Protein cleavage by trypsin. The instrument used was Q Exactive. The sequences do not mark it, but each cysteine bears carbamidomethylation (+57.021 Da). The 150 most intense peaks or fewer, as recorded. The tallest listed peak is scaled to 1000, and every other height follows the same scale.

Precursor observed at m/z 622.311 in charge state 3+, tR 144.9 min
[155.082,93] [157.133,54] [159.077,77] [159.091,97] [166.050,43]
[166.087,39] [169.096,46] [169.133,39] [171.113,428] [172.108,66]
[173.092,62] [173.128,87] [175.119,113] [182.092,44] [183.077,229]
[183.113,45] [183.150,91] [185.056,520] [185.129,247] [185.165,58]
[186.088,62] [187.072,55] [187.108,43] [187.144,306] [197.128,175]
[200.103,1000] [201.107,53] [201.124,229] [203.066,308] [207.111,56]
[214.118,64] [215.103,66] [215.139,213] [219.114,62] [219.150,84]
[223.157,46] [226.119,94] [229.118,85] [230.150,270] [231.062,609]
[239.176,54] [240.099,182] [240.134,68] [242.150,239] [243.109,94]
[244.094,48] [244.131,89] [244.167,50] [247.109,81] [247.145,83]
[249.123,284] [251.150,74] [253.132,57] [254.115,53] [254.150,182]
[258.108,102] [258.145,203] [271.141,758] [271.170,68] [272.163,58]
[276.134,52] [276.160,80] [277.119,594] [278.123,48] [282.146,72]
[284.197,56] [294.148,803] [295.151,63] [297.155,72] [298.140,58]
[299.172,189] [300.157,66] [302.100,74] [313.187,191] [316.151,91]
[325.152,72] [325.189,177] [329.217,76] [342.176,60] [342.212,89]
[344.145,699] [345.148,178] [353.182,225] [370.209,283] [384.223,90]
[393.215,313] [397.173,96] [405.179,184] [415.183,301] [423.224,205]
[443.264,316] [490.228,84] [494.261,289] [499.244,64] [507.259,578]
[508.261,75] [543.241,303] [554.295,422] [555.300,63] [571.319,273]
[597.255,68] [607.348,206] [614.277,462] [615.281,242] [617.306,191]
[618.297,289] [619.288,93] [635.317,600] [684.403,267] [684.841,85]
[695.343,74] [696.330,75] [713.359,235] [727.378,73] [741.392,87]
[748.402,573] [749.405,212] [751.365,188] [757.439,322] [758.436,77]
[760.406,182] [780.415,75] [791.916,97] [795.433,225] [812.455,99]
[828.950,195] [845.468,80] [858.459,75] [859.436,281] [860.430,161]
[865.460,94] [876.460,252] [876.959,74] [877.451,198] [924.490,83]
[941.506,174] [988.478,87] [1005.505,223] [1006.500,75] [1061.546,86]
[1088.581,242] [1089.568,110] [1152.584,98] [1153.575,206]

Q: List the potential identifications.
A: DDIAQAVFEQLQNVM(ox)K
Confidence: 99%

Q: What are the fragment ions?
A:
294.148: y2
271.141: AQA internal
344.145: b3
231.062: b2
635.317: y5
277.119: y2-NH3
507.259: y4
748.402: y6
614.277: b6
443.264: y4-CH4SO
393.215: y3
203.066: a2
543.241: b5
415.183: b4
618.297: y5-NH3
370.209: QLQ internal
859.436: y7-NH3
571.319: y5-CH4SO
230.150: y2-CH4SO
684.403: y6-CH4SO
876.460: y7
615.281: b6 iso1
1005.505: y8
749.405: y6 iso1
313.187: IAQ internal
299.172: QAV internal
405.179: FEQ internal
345.148: b3 iso1
941.506: y8-CH4SO
397.173: b4-H2O
316.151: a3
384.223: IAQA internal
988.478: y8-NH3
490.228: y4-NH3
329.217: y3-CH4SO
508.261: y4 iso1
1006.500: y8 iso1
597.255: b6-NH3
300.157: DIA internal
295.151: y2 iso1
342.176: QNV internal
278.123: y2-NH3 iso1

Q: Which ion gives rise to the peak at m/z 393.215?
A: m/z 393.215 represents y3, namely the last 3 residues (VMK), charge 1+.

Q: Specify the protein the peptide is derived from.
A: Band 7 domain-containing protein (THAPSDRAFT_40630, B8C1Y2, Thalassiosira pseudonana), residues 130 to 145.

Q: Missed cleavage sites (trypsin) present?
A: Zero.

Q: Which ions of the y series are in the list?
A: y2, y3, y4, y5, y6, y7 and y8.